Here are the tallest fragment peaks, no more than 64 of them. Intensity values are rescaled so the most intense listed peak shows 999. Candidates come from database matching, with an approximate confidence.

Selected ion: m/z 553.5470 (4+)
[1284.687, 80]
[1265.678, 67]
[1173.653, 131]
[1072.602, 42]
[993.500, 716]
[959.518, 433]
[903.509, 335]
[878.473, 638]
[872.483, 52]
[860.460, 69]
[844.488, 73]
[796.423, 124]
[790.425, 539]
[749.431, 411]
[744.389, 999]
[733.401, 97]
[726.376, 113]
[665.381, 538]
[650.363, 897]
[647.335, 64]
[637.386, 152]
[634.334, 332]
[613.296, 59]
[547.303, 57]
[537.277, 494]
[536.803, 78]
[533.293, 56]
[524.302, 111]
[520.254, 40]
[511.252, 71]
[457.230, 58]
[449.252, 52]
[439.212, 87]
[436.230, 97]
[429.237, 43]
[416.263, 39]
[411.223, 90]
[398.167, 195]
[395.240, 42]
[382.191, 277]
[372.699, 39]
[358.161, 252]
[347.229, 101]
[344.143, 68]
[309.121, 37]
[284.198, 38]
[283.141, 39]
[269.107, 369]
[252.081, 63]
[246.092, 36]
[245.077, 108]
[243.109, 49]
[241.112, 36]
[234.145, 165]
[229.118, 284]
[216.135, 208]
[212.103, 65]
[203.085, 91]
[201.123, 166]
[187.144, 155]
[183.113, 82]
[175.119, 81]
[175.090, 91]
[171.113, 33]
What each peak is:
234.145: y2
347.229: y3
533.293: y5
647.335: y6
744.389: y7
372.699: y7^2
872.483: y8
959.518: y9
1072.602: y10
536.803: y10^2
1173.653: y11
269.107: b2
382.191: b3
665.381: b6
796.423: b7
216.135: y2-H2O
726.376: y7-H2O
1284.687: y12-NH3
511.252: b9-NH3^2
241.112: a2
637.386: a6
283.141: internal-PNA
284.198: internal-ILG
398.167: internal-PNAD
Best candidate: MHILGIMNQTISKPNADISK
Conf.: high, 99%
Mass error: +1.7 ppm; Order not shown by the fragments: M1-H2, L4-I6, N8-Q9, A16-D17, S19-K20
Apparently also in the isolation window: IDEVLTFNR, 2+, precursor 553.80. Ions: y1 175.119, b2 229.118, b3 358.161, y3 436.230, b4 457.230, y4 537.277, y5 650.363, y6 749.431, y7 878.473, y8 993.500

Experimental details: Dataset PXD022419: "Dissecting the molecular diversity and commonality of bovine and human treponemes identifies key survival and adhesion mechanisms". Sample conditions: organism: Treponema phagedenis; material: cell pellet. Peptides were generated by digestion with trypsin. The peptides were measured on Q Exactive.